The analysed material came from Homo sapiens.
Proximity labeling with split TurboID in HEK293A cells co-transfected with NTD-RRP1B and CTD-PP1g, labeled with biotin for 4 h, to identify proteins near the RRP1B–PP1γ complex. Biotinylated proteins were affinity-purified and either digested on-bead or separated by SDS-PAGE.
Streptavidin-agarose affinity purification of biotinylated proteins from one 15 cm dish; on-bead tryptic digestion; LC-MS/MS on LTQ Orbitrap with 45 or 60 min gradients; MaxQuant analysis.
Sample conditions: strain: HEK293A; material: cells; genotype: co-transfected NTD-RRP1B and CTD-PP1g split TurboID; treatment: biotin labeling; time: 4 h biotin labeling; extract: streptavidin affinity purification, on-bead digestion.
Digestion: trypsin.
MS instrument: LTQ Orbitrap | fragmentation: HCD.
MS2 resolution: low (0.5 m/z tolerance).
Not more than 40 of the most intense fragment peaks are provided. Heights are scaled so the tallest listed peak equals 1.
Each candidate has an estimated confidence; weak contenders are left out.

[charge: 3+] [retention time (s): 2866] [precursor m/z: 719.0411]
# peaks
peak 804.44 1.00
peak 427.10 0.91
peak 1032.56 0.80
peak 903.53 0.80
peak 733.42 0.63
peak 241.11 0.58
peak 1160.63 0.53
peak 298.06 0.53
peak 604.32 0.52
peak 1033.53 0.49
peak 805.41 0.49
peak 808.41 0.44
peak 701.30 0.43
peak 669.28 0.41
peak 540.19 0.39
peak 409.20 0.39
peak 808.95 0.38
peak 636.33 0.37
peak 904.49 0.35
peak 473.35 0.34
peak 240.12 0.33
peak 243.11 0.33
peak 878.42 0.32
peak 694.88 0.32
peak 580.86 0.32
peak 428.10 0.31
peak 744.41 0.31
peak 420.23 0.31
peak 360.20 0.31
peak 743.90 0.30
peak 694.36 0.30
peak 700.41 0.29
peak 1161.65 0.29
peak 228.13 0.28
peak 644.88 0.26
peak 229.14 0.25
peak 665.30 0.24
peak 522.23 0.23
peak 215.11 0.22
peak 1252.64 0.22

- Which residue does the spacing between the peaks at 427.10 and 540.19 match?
  Between the peaks lies a gap of 113.09, matching leucine or isoleucine (L/I), for which the residue mass is 113.08.

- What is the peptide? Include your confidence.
  (pyro)-QGEELEVVQKEVAEMLKGR
Certainty: 0.99

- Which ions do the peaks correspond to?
  215.11: y2-NH3, 298.06: b3, 360.20: y3, 427.10: b4, 428.10: b4+i, 473.35: y4, 522.23: b5-H2O, 540.19: b5, 580.86: y10²⁺, 604.32: y5, 644.88: y11²⁺, 669.28: b6, 694.88: y12²⁺, 733.42: y6, 744.41: y13²⁺, 804.44: y7, 805.41: y7+i, 808.41: y14²⁺, 903.53: y8, 904.49: y8+i, 1032.56: y9, 1033.53: y9+i, 1160.63: y10, 1161.65: y10+i, 1252.64: b11

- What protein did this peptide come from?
  RNA exonuclease 4 (REXO4, Q9GZR2), residues 303 to 321.